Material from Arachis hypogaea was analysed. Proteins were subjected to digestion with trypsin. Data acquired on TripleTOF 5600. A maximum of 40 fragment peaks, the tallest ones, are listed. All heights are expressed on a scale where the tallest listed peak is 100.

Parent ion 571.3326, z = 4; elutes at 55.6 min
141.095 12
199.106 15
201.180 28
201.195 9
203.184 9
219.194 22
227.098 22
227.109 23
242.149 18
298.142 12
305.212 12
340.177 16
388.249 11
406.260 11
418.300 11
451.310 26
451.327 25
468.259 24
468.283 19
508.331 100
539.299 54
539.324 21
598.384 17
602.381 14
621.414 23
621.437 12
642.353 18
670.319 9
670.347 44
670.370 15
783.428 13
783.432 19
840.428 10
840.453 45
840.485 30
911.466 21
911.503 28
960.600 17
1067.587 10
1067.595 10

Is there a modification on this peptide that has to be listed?
Yes, as follows: an iTRAQ 8-plex tag on the N-terminus and an iTRAQ 8-plex tag on K17.

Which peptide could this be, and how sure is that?
[+304.2054]-YAMLGAVGAIAPEILGK[+304.2054] (prob. 99%)

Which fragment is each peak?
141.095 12 ?
199.106 15 ?
201.180 28 ?
201.195 9 ?
203.184 9 ?
219.194 22 ?
227.098 22 ?
227.109 23 ?
242.149 18 internal LGA
298.142 12 internal APE
305.212 12 intact tag
340.177 16 ?
388.249 11 ?
406.260 11 ?
418.300 11 ?
451.310 26 ?
451.327 25 y1+
468.259 24 ?
468.283 19 b1+
508.331 100 y2+
539.299 54 ?
539.324 21 b2+
598.384 17 ?
602.381 14 ?
621.414 23 y3+
621.437 12 ?
642.353 18 a3+
670.319 9 ?
670.347 44 b3+
670.370 15 ?
783.428 13 ?
783.432 19 b4+
840.428 10 ?
840.453 45 b5+
840.485 30 ?
911.466 21 ?
911.503 28 b6+
960.600 17 y6+
1067.587 10 b8+
1067.595 10 ?

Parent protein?
Chlorophyll a-b binding protein, chloroplastic (Ahy_A07g031002, A0A445C2K4), residues 105 to 121.